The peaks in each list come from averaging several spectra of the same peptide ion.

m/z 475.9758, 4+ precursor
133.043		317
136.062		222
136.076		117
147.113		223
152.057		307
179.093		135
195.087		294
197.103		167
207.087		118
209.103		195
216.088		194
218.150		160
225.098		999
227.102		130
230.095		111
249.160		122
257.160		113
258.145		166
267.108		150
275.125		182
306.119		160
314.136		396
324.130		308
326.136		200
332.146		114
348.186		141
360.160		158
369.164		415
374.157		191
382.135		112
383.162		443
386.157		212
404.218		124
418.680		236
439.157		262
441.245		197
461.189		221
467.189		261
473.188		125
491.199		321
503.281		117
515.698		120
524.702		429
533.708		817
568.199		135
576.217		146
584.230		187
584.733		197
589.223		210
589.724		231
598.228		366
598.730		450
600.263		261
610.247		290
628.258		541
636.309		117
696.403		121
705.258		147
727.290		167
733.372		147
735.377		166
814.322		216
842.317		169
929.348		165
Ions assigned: 147.11 (y1 +K); 404.22 (y3 +EQ); 503.28 (y4 +V); 733.37 (y6 +TE); 195.09 (b2 +HG); 332.15 (b3 +H); 257.16 (y2-H2O); 258.15 (y2-NH3); 314.14 (b3-H2O)
Sequence: HGHHS[Phospho]HGKPLTEVEQK (0.75); HGHHSHGKPLT[Phospho]EVEQK (0.10)
Source protein: Metal-binding protein ZinT (zinT, P76344); Protein positions: 24-39

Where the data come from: Sample species: Escherichia coli. Fragmentation by HCD.